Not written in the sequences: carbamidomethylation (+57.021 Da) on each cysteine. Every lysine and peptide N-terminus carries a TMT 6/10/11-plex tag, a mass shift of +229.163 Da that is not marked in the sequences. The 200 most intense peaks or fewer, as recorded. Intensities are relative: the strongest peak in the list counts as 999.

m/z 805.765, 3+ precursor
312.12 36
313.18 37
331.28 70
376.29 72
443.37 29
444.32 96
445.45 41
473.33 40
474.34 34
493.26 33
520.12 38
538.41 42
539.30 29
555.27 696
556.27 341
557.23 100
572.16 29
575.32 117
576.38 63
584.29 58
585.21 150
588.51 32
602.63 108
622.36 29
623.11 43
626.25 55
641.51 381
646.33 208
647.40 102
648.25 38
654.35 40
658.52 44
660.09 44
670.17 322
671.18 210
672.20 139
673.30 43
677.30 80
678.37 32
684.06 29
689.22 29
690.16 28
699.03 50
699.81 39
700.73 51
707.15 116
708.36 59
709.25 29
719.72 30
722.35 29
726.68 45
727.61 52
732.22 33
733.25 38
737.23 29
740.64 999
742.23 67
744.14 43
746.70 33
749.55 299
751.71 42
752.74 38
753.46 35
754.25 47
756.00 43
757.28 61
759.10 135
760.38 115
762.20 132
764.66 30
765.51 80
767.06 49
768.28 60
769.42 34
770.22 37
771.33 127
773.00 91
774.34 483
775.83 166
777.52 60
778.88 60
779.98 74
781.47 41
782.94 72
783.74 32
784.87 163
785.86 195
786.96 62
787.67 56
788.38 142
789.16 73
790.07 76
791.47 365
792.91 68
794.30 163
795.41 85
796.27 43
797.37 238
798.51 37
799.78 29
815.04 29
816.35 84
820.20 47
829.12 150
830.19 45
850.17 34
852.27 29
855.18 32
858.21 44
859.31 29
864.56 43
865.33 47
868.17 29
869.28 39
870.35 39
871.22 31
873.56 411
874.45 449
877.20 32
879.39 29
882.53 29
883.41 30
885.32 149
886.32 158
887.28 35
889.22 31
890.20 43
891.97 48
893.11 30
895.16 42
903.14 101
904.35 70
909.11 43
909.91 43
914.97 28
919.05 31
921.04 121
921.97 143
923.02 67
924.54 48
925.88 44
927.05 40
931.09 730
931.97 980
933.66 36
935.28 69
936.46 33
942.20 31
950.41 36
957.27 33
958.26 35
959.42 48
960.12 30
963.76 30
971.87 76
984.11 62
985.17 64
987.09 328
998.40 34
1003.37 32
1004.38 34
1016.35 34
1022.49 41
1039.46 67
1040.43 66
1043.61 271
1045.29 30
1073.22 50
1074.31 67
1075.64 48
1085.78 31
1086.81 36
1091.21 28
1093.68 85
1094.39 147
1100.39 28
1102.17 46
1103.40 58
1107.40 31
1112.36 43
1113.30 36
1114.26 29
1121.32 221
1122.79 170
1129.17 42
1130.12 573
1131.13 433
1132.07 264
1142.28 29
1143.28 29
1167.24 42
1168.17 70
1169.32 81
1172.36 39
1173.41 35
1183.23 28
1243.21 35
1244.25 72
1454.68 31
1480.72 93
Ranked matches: {"TLMALGSVAVTKDDGCYR": "confident, 98%"}
PTMs: only the fixed ones | Share of listed intensity explained: 23% | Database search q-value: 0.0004 | From protein: Transgelin-3 (TAGLN3, Q9UI15) | Location: 128-145 | Measured neutral mass: 2414.273 Da | Stretches of unproven order: T1-L2, G6-V8, A9-D13, G15-Y17
Matched peaks:
444.32  b2
555.27  y4
556.27  y4+i
575.32  b3
646.33  b4
647.40  b4+i
670.17  y5
707.15  y10^2
788.38  a6
791.47  y12-18^2
816.35  b6 or b12^2
829.12  y13^2
873.56  b13^2
885.32  y14^2 or b7-18
921.04  y15^2
921.97  b14-18^2
931.09  b14^2
1121.32  b17^2

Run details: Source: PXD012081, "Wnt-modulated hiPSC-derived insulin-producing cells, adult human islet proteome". Organism: Homo sapiens. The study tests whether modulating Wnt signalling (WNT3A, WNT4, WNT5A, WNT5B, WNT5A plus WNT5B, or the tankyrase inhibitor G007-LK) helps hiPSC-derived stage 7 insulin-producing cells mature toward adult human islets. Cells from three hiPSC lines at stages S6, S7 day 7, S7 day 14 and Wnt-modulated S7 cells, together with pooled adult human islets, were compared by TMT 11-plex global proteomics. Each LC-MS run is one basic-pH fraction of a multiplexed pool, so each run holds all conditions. Conditions of this sample: run type: fraction series; material: hiPSC-derived pancreatic endocrine cells and adult pancreatic islets (mixed in TMT pool); extract: basic pH reversed-phase peptide fraction. Cleaved with trypsin. The fragmentation method was CID, and the measurements were made on Orbitrap Fusion. Fragment masses are of low resolution, good to about 0.5 m/z.